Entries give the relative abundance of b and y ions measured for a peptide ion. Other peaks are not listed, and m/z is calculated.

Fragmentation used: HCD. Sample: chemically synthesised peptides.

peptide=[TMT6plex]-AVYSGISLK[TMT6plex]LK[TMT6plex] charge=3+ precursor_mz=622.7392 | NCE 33
733.9709 [1000] (y9++)
301.2073 [667] (b1)
400.2757 [667] (b2)
523.8705 [667] (y5++)
689.4290 [667] (b9++)
783.5052 [667] (y10++)
376.2757 [500] (y1)
489.3598 [500] (y2)
652.4393 [500] (y8++)
745.9709 [500] (b10++)
480.3545 [333] (y4++)
563.3391 [333] (b3)
608.9233 [333] (y7++)
423.8125 [167] (y3++)
707.3926 [167] (b5)
820.4766 [167] (b6)

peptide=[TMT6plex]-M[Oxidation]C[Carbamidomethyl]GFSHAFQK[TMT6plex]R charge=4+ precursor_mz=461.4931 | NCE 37
439.7741 [1000] (y5++)
551.8196 [570] (y7++)
508.3036 [520] (y6++)
339.2048 [260] (y6+++)
404.2556 [240] (y4++)
594.2577 [170] (b3)
175.1190 [160] (y1)
368.2155 [90] (y7+++)
625.3538 [90] (y8++)
377.2056 [70] (b1)
653.8645 [60] (y9++)
537.2363 [40] (b2)
733.8798 [40] (y10++)
436.2455 [30] (y9+++)
741.3261 [30] (b4)
828.3582 [30] (b5)
330.7213 [20] (y3++)
489.5890 [20] (y10+++)
807.5038 [20] (y4)
878.5410 [20] (y5)
417.2383 [10] (y8+++)

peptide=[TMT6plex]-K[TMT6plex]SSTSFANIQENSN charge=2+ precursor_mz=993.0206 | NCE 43
641.3638 [1000] (b8++)
584.3423 [740] (b7++)
587.4281 [270] (b1)
1281.7203 [250] (b8)
949.5718 [160] (b5)
1096.6403 [120] (b6)
220.0928 [100] (y2)
697.9058 [100] (b9++)
862.5399 [80] (b4)
1167.6774 [80] (b7)
133.0608 [70] (y1)
674.4601 [70] (b2)
761.4922 [60] (b3)
334.1357 [20] (y3)
761.9351 [20] (b10++)

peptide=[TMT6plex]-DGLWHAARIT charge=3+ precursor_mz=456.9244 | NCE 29
531.3250 [1000] (y5)
515.3027 [700] (b3)
334.6956 [640] (y6++)
701.3820 [500] (b4)
419.7241 [340] (b5++)
460.2878 [320] (y4)
668.3839 [320] (y6)
402.2186 [110] (b2)
455.2426 [110] (b6++)
427.7352 [70] (y7++)
345.1971 [50] (b1)
512.7880 [50] (y9++)
120.0655 [30] (y1)
568.8118 [30] (b8++)
389.2507 [20] (y3)
490.7612 [20] (b7++)
854.4631 [20] (y7)
625.3538 [10] (b9++)

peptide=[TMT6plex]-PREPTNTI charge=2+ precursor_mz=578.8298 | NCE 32
513.2825 [1000] (b7++)
462.7587 [820] (b6++)
612.3667 [440] (b3)
233.1496 [410] (y2)
545.2930 [380] (y5)
924.5101 [240] (b6)
405.7372 [170] (b5++)
132.1019 [110] (y1)
810.4671 [100] (b5)
355.2133 [60] (b4++)
1025.5577 [60] (b7)
347.1925 [50] (y3)

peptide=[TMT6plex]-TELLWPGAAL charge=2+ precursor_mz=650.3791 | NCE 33
686.4286 [1000] (b4)
872.5079 [740] (b5)
428.2504 [500] (y5)
573.3445 [210] (b3)
203.1390 [100] (y2)
460.2605 [70] (b2)
132.1019 [50] (y1)
1026.5822 [50] (b7)
1097.6193 [40] (b8)
614.3297 [30] (y6)
274.1761 [20] (y3)
840.4978 [20] (y8)
1168.6564 [10] (b9)

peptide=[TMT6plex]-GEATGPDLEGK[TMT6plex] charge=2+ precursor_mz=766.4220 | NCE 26
675.4238 [1000] (y4)
857.4202 [950] (b7)
433.2972 [690] (y2)
588.3190 [400] (b4)
944.5250 [400] (y7)
1099.5469 [390] (b9)
416.2343 [380] (b2)
487.2714 [330] (b3)
645.3405 [270] (b5)
1045.5728 [260] (y8)
887.5035 [250] (y6)
1116.6099 [230] (y9)
562.3398 [180] (y3)
376.2757 [130] (y1)
970.5043 [110] (b8)
287.1917 [90] (b1)
1245.6525 [60] (y10)
1156.5684 [50] (b10)
790.4508 [30] (y5)
742.3933 [20] (b6)

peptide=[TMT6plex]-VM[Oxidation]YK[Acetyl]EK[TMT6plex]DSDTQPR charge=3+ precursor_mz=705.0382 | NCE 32
501.2780 [1000] (y4)
806.9183 [440] (b9++)
703.3369 [380] (y6)
705.8888 [250] (b7++)
329.2386 [240] (b1)
272.1717 [170] (y2)
588.3145 [160] (y8++)
921.4714 [110] (b11++)
819.4202 [80] (y11++)
175.1190 [70] (y1)
737.8886 [60] (y10++)
648.3753 [50] (b6++)
818.3639 [50] (y7)
892.9379 [50] (y12++)
938.4855 [50] (b5)
476.2740 [40] (b2)
652.8358 [40] (y9++)
400.2303 [30] (y3)
857.4421 [30] (b10++)
969.9978 [30] (b12++)
749.4048 [20] (b8++)
616.3049 [10] (y5)

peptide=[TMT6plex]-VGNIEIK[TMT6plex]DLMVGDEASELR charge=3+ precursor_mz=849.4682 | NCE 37
664.4030 [1000] (b8++)
288.2030 [650] (y2)
175.1190 [600] (y1)
704.3574 [460] (y6)
786.4652 [420] (b10++)
720.9449 [370] (b9++)
922.0236 [330] (b13++)
329.2386 [300] (b1)
742.4297 [250] (b5)
1219.5988 [240] (y11)
500.3030 [220] (b3)
575.3148 [190] (y5)
606.8895 [190] (b7++)
835.9994 [190] (b11++)
876.4058 [190] (y8)
986.5449 [160] (b14++)
902.9874 [140] (y14++)
1106.5146 [140] (y10)
975.4742 [130] (y9)
386.2601 [120] (b2)
613.3871 [110] (b4)
1109.5830 [110] (y18++)
855.5137 [90] (b6)
1130.1008 [80] (b17++)
1186.6428 [80] (b18++)
846.4454 [70] (y13++)
864.5101 [70] (b12++)
1022.0635 [60] (b15++)
819.3843 [50] (y7)
504.2776 [30] (y4)
1065.5795 [30] (b16++)

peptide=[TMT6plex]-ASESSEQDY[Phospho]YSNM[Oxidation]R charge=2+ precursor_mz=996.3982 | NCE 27
1063.4741 [1000] (b8)
929.3223 [870] (y6)
517.2819 [520] (b3)
301.2073 [490] (b1)
820.3886 [370] (b6)
175.1190 [230] (y1)
604.3140 [230] (b4)
388.2393 [220] (b2)
948.4471 [210] (b7)
1475.5145 [190] (y11)
523.2293 [170] (y4)
686.2927 [160] (y5)
691.3460 [160] (b5)
1044.3492 [130] (y7)
1306.5038 [130] (b9)
322.1544 [120] (y2)
1388.4824 [110] (y10)
1691.5891 [110] (y13)
436.1973 [90] (y3)
1172.4078 [70] (y8)
1670.6421 [70] (b12)
1301.4504 [60] (y9)
1469.5671 [60] (b10)
1556.5991 [60] (b11)
1817.6775 [50] (b13)

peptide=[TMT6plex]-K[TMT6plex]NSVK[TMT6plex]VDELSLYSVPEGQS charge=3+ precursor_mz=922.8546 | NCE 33
517.2253 [1000] (y5)
1076.1350 [490] (b13++)
729.9660 [430] (b7++)
1032.6190 [370] (b12++)
894.5453 [350] (b10++)
951.0874 [330] (b11++)
851.0294 [180] (b9++)
794.4873 [160] (b8++)
1125.6693 [140] (b14++)
291.1299 [70] (y3)
622.9183 [60] (b5++)
672.4525 [60] (b6++)
234.1084 [50] (y2)
587.4281 [40] (b1)
616.2937 [40] (y6)
420.1725 [20] (y4)
701.4710 [20] (b2)
1238.7169 [20] (b16++)
887.5715 [10] (b4)